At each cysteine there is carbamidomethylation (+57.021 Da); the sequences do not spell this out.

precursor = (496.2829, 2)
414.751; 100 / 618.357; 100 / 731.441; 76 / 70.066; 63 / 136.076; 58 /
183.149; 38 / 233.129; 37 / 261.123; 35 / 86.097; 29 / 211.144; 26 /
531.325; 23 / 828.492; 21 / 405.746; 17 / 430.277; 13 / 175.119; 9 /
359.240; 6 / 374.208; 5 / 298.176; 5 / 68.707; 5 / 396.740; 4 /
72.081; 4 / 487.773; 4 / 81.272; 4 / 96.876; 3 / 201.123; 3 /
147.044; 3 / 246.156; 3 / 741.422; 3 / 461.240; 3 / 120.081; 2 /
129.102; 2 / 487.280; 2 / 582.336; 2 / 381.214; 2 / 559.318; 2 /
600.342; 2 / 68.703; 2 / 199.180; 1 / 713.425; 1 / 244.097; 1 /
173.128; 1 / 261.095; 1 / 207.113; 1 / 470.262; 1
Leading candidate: YPLSTALAR
Confidence: almost certain, 99%
Modified residues: none
Chemical formula: C45H74N12O13
Monoisotopic mass: 990.5498 Da
Matched intensity: 94%
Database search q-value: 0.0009
Fragment assignments: 70.066 immonium P; 86.097 immonium L/I; 136.076 immonium Y; 173.128 internal LS-CO; 175.119 y1; 183.149 internal PL-CO; 201.123 internal LS; 211.144 internal PL; 233.129 a2; 246.156 y2; 261.123 b2; 298.176 internal PLS; 359.240 y3; 374.208 b3; 405.746 y8-H2O²⁺; 414.751 y8²⁺; 430.277 y4; 461.240 b4; 470.262 internal PLSTA; 487.280 precursor-H2O²⁺; 487.773 precursor-NH3²⁺; 531.325 y5; 600.342 y6-H2O; 618.357 y6; 713.425 y7-H2O; 731.441 y7; 828.492 y8

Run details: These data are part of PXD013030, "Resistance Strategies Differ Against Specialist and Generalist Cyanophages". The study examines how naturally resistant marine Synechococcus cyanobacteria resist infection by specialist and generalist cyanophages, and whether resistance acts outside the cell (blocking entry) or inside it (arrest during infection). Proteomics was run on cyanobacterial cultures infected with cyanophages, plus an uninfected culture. Conditions of this sample: organism: Synechococcus; treatment: cyanophage infection. Enzyme used for proteolysis: trypsin. Mass spectrometer: Q Exactive. Fragmentation method: HCD.